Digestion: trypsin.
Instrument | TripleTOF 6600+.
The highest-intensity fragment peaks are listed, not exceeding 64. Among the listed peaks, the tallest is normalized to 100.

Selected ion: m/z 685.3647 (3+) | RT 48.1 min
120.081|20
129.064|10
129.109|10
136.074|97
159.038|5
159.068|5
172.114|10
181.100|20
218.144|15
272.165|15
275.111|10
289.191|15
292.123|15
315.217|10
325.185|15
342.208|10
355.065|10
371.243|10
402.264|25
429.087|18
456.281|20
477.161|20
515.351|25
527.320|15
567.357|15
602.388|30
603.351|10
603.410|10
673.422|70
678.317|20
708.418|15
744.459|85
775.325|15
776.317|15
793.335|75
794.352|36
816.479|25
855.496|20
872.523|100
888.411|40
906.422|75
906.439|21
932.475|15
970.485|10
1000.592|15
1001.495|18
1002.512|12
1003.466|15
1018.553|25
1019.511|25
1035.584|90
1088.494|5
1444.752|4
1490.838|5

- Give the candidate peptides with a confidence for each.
  QYSDAIDLLYQAASILAAK
Estimated confidence: 0.99
Alternatives: none

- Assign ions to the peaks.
  imm Y at 136.074 | y(3)-NH3 at 272.165 | y(3) at 289.191 | y(4) at 402.264 | b(4)-NH3 at 477.161 | y(5) at 515.351 | y(6) at 602.388 | y(7) at 673.422 | b(6) at 678.317 | y(8) at 744.459 | b(7)-H2O at 775.325 | b(7)-NH3 at 776.317 | b(7) at 793.335 | y(9)-NH3 at 855.496 | y(9) at 872.523 | b(8)-H2O at 888.411 | b(8) at 906.422 | b(9)-H2O at 1001.495 | y(10)-NH3 at 1018.553 | b(9) at 1019.511 | y(10) at 1035.584

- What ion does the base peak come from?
  Identity of m/z 872.523: y(9) - the last 9 residues (QAASILAAK), charge 1+.

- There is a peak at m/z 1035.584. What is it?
  For m/z 1035.584, the assignment is y(10): the last 10 residues (YQAASILAAK), charge 1+.

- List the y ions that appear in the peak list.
  y3, y4, y5, y6, y7, y8, y9 and y10.